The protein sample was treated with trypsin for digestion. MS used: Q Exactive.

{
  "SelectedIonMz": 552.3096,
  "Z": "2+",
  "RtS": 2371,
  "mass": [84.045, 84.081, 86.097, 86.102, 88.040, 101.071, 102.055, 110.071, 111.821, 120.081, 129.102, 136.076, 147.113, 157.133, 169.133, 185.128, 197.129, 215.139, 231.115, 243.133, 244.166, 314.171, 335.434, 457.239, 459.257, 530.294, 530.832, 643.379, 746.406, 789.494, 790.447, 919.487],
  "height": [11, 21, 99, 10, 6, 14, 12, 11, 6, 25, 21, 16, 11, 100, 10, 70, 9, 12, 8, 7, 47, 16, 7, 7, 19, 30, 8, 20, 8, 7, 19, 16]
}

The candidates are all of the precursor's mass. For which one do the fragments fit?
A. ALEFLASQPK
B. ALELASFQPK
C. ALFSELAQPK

Candidate A, ALEFLASQPK.

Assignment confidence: high
Peak assignments: {"157.13": "a2+", "86.10": "imm(L/I)", "185.13": "b2+", "244.17": "y2+", "530.29": "y5+", "120.08": "imm(F)", "129.10": "y1-H2O+", "84.08": "imm(K-NH3)", "643.38": "y6+", "790.45": "y7+", "459.26": "y4+", "919.49": "y8+", "314.17": "b3+", "101.07": "imm(Q)", "102.06": "imm(E)", "215.14": "internal-LE-CO", "147.11": "y1+", "84.05": "imm(E-H2O)", "243.13": "internal-LE"}